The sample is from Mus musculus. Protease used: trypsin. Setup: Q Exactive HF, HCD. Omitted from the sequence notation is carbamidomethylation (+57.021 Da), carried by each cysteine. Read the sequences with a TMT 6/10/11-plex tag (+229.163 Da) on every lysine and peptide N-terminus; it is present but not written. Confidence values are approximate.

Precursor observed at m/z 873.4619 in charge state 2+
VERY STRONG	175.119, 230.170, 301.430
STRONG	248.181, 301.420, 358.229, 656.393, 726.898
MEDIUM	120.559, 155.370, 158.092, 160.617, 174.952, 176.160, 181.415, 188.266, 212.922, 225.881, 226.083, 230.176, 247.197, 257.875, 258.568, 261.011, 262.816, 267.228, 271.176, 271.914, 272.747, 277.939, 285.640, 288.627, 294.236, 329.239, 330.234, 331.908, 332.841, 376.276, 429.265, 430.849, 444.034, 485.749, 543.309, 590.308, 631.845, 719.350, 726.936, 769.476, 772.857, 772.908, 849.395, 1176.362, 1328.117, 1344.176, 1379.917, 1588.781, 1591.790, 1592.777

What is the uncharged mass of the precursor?
1744.909 Da, which is the difference m/z − 1.00728 multiplied by 2.

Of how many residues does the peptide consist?
13 residues in total.

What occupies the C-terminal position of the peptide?
Arginine [R].

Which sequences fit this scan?
QANILEEENGMLR 99%

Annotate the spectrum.
intact tag = 230.170 | y1 = 175.119 | b1 = 358.229 | b4 = 656.393 | a1 = 330.234 | y6 = 719.350 | b3 = 543.309 | b5 = 769.476 | b2 = 429.265 | y1-NH3 = 158.092 | y5 = 590.308 | y2-NH3 = 271.176

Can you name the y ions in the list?
y1, y5 and y6.

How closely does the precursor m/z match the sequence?
Referenced to the computed m/z of 873.4563, the error is +6.4 ppm.

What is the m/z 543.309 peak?
Peak m/z 543.309 -> b3: the first 3 residues (QAN), charge 1+.